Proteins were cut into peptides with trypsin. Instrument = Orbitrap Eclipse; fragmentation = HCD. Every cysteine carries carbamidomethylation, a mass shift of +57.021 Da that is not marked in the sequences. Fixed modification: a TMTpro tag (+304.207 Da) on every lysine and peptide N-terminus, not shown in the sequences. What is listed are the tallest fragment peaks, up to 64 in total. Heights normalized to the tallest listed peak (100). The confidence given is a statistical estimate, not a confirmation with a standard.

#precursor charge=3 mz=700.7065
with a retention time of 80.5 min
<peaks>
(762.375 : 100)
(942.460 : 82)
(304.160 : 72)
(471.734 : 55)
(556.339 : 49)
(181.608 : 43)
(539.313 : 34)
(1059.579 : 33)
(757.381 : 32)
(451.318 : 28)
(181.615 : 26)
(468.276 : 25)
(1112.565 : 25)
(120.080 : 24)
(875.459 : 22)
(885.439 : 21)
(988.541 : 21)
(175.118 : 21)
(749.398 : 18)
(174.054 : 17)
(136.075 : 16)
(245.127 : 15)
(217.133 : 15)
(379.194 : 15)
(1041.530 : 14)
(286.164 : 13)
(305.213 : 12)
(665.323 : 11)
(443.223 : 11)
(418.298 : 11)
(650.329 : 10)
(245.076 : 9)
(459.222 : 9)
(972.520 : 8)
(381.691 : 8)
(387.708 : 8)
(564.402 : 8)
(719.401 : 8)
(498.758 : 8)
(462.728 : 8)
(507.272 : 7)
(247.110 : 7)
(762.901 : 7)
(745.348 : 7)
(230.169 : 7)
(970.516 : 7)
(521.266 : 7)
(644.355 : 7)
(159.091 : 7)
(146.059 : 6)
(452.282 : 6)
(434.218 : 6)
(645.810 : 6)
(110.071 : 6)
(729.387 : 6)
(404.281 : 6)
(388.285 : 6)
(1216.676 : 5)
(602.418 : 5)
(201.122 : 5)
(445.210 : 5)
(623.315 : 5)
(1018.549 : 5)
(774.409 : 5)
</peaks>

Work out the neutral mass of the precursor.
2099.098 Da, obtained as 3 × (m/z − 1.00728).

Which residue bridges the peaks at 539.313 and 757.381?
For a gap of 218.068, the match is tryptophan (W) with dioxidation, with residue mass 218.069.

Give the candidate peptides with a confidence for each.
{"YAW[Dioxidation]QGVALLPFVDER": "90%"}

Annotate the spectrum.
120.080 -> imm F, 136.075 -> imm Y, 159.091 -> imm W, 175.118 -> y1, 217.133 -> internal PF-CO, 245.076 -> internal DE, 245.127 -> internal PF, 304.160 -> y2, 305.213 -> tag ion, 381.691 -> y6²⁺, 459.222 -> internal PFVD, 468.276 -> b1, 521.266 -> y13³⁺, 539.313 -> b2, 665.323 -> y5, 729.387 -> a3, 745.348 -> y6-NH3, 757.381 -> b3, 762.375 -> y6, 875.459 -> y7, 885.439 -> b4, 942.460 -> b5, 988.541 -> y8, 1041.530 -> b6, 1059.579 -> y9, 1112.565 -> b7